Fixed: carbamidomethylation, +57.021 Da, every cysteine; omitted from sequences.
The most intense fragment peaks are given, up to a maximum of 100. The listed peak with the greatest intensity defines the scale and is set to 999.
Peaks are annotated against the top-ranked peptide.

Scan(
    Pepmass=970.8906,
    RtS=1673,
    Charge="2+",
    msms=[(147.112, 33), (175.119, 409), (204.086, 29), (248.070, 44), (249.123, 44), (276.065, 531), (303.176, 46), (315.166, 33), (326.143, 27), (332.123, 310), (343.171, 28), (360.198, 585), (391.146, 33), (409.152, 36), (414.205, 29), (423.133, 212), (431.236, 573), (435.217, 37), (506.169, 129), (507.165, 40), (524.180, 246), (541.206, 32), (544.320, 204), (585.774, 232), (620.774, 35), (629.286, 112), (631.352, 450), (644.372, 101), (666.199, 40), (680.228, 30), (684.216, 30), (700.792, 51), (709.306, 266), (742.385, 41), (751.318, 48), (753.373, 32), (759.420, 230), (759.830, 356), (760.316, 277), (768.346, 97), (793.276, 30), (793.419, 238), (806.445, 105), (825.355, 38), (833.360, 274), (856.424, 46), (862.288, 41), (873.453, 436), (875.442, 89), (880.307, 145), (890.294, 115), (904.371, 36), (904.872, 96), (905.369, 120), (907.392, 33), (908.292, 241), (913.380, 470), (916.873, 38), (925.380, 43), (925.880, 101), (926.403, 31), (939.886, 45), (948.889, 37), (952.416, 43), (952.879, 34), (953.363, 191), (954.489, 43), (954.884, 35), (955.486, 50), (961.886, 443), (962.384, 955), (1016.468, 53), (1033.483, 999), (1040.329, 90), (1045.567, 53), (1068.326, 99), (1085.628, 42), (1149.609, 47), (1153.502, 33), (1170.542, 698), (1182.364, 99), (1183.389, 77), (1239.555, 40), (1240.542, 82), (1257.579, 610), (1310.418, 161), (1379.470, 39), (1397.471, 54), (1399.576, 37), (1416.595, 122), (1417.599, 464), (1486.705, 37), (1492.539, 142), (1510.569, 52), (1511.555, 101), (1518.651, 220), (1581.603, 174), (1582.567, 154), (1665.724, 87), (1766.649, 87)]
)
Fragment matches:
175.119,y1 +R
303.176,y2 +Q
360.198,y3 +G
431.236,y4 +A
544.320,y5 +L
631.352,y6 +S
759.420,y7 +Q
873.453,y8 +N
1033.483,y9 +C
1170.542,y10 +H
585.774,y10^2
1257.579,y11 +S
629.286,y11^2
1417.599,y12 +C
709.306,y12^2
1518.651,y13 +T
759.830,y13^2
1665.724,y14 +F
833.360,y14^2
913.380,y15^2 +C
276.065,b2 +DC
423.133,b3 +F
524.180,b4 +T
684.216,b5 +C
908.292,b7 +SH
1068.326,b8 +C
1182.364,b9 +N
1310.418,b10 +Q
1397.471,b11 +S
1581.603,b13 +LA
1766.649,b15 +GQ
343.171,y3-NH3
414.205,y4-NH3
742.385,y7-NH3
856.424,y8-NH3
1016.468,y9-NH3
1153.502,y10-NH3
1239.555,y11-H2O
1240.542,y11-NH3
620.774,y11-NH3^2
1399.576,y12-H2O
700.792,y12-NH3^2
751.318,y13-NH3^2
904.371,y15-H2O^2
904.872,y15-NH3^2
506.169,b4-H2O
666.199,b5-H2O
890.294,b7-H2O
1379.470,b11-H2O
1492.539,b12-H2O
248.070,a2
880.307,a7
961.886,precursor-H2O^2
962.384,precursor-NH3^2
249.123,internal FT
391.146,internal CFT-H2O
409.152,internal CFT
905.369,y15-NH3^2 13C
Call: DCFTCSHCNQSLAGQR (almost certain)
Modified residues: only the fixed ones | Monoisotopic mass: 1939.7724 Da | Matched intensity: 80% | Bond coverage: 15 of 15 | Precursor neutral mass: 1939.767 Da

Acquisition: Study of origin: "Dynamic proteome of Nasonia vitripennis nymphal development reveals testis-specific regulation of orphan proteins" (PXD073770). Sample organism: Nasonia vitripennis. Digestion enzyme: trypsin. MS instrument: Q Exactive HF.